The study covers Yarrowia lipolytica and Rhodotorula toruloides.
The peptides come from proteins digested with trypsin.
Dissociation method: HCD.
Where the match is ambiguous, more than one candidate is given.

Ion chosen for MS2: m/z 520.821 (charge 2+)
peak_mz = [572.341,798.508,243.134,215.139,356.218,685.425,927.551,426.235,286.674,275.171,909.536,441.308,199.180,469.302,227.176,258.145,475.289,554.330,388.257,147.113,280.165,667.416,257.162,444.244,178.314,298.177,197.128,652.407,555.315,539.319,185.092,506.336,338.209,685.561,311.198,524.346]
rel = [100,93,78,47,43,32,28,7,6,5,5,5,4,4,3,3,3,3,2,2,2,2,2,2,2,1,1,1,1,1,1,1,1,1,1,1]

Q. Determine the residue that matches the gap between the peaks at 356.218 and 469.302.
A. Taking the difference yields 113.084, in agreement with leucine or isoleucine (L/I), residue mass 113.084.

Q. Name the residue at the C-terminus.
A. Lysine, written K.

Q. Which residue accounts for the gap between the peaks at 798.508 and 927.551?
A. The spacing of 129.043 matches glutamate (E), whose residue mass is 129.043.

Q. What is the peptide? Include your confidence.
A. IELLPSIQK
Conf.: secure

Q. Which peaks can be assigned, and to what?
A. 147.113 -> y_1, 275.171 -> y_2, 388.257 -> y_3, 475.289 -> y_4, 572.341 -> y_5, 286.674 -> y_5^2, 685.425 -> y_6, 798.508 -> y_7, 927.551 -> y_8, 243.134 -> b_2, 356.218 -> b_3, 469.302 -> b_4, 257.162 -> y_2-H2O, 258.145 -> y_2-NH3, 554.330 -> y_5-H2O, 555.315 -> y_5-NH3, 667.416 -> y_6-H2O, 909.536 -> y_8-H2O, 338.209 -> b_3-H2O, 215.139 -> a_2, 441.308 -> a_4, 185.092 -> int PS, 199.180 -> int LL-CO, 227.176 -> int LL, 280.165 -> int LPS-H2O, 298.177 -> int LPS, 426.235 -> int PSIQ

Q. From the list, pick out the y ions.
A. y1, y2, y3, y4, y5, y6, y7 and y8.

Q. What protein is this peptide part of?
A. Pyrimidine-specific carbamoyl phosphate synthase-aspartate carbamoyl transferase (Rt10032_c01g0469, A0A511K7X6, Rhodotorula toruloides), residues 1429 to 1437; it is shared, with other genes numbering 2.

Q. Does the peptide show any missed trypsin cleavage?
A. None present.

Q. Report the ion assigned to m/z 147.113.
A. Ion y_1 is the peak at m/z 147.113: the last residue (K), charge 1+.